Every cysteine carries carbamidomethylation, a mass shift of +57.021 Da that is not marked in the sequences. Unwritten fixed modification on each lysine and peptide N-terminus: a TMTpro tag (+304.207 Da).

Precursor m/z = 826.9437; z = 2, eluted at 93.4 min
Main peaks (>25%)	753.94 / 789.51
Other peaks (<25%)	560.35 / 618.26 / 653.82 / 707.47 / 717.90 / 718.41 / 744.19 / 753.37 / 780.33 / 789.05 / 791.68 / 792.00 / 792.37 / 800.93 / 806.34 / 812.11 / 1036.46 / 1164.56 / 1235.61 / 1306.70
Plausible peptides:
1. LAAFITDQAAEAAG (prob. 90%)
Modified residues: only the fixed ones
Monoisotopic mass: 1651.8742 Da
Error: -0.8 ppm
Share of listed intensity explained: 10%
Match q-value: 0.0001
Protein match: Putative aminotransferase (KY5_6710c, A0A291QJI4)
Protein positions: 434-447
Taxon: Streptomyces formicae
Observed mass: 1651.873 Da
Fragment annotation: 718.41 b11++, 707.47 b4, 1306.70 b10

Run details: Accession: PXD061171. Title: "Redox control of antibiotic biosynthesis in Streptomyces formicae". Source organism: Streptomyces formicae. Recorded for this sample: material: whole-cell biomass; medium: SFM agar; time: 5 days growth. Protease used: trypsin. Fragmentation by CID; spectra measured on Orbitrap Eclipse. The fragment scans are low resolution (about ±0.5 m/z).